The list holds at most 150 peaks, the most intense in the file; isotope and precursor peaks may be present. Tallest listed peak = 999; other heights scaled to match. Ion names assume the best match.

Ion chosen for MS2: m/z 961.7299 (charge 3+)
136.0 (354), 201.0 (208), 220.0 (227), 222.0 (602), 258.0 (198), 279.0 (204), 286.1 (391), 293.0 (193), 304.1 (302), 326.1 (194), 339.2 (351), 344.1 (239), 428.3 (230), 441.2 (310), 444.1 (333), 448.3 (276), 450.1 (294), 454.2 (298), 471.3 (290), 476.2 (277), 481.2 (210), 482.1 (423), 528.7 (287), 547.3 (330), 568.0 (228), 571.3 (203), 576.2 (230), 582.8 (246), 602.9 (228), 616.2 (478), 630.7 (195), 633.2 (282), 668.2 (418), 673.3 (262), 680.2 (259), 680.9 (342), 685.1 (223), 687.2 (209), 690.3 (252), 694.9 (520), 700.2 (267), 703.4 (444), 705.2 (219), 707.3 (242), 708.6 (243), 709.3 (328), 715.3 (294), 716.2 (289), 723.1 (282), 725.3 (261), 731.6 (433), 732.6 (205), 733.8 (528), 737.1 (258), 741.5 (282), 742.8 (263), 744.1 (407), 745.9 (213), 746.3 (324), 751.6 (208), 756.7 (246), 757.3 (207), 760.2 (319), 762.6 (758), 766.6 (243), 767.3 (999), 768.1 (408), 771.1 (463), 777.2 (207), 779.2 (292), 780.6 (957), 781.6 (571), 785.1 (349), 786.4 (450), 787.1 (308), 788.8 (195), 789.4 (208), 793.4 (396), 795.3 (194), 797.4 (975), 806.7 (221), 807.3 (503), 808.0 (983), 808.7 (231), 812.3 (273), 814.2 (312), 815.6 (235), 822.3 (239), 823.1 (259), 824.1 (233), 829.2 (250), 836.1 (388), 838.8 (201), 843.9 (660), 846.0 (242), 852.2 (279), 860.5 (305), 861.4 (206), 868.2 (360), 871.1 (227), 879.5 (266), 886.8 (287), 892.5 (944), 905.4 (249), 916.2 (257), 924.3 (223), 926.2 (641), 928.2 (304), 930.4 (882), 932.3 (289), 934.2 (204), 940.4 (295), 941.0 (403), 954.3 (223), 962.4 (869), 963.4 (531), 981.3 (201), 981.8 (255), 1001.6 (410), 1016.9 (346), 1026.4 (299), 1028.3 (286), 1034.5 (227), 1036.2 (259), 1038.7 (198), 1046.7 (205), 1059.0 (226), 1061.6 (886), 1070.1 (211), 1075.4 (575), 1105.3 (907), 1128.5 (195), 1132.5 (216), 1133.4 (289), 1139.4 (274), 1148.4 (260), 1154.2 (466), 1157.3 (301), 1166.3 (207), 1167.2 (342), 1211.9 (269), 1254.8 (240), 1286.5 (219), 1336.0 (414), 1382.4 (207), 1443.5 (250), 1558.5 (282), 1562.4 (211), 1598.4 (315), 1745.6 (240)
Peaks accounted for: 136.0 -> immonium Y, 482.1 -> y3 or b5, 668.2 -> b6, 680.2 -> y5, 767.3 -> y6, 768.1 -> y6 iso1, 771.1 -> b13^2, 779.2 -> b7-H2O, 797.4 -> b7, 868.2 -> y7 or y15^2, 928.2 -> b8, 1026.4 -> y9, 1059.0 -> b19^2, 1139.4 -> y10, 1148.4 -> b10, 1286.5 -> y11
Candidate sequences:
* HSADAWEMYGDNYGFLSATSPTM(+15.99)C(+57.02)R (prob. 90%)
Calculated monoisotopic mass: 2882.1735 Da
Bond coverage: 10 of 24
Taxon: Trichodesmium erythraeum
Precursor neutral mass: 2882.168 Da

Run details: Taxonomy: Trichodesmium erythraeum IMS101. The sample: strain: IMS101. Digest: trypsin. The mass spectrometer was Orbitrap Fusion. Low-resolution MS/MS; allow 0.5 m/z on fragment masses.